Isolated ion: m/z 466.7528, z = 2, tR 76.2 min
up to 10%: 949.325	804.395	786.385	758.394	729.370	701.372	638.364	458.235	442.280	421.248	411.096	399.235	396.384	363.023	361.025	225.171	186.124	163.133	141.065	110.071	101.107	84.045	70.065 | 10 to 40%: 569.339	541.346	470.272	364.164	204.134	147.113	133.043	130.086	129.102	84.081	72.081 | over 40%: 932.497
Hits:
1. RIEAVC(cam)GK (almost certain)
Mods: carbamidomethylation on C6
Chemical formula: C38H69N13O12S
Calculated mass: 931.4909 Da
Error: +0.1 ppm
Share of listed intensity explained: 90%
Bonds covered: 5 of 7
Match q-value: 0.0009
Organism: Helicobacter pylori
Stretches of unproven order: R1-E3
Marked peaks:
  147.113 y1
  204.134 y2
  364.164 y3
  399.235 b3
  470.272 b4
  569.339 b5
  729.370 b6
  786.385 b7
  129.102 y1-H2O
  130.086 y1-NH3
  186.124 y2-H2O
  442.280 a4
  541.346 a5
  701.372 a6
  758.394 a7
  458.235 precursor-NH3++
  932.497 precursor
  72.081 imm. V
  84.045 imm. E-H2O
  84.081 imm. K-NH3
  101.107 imm. K
  133.043 imm. C(cam)

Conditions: Experimental condition: organism: Helicobacter pylori. enzyme=trypsin.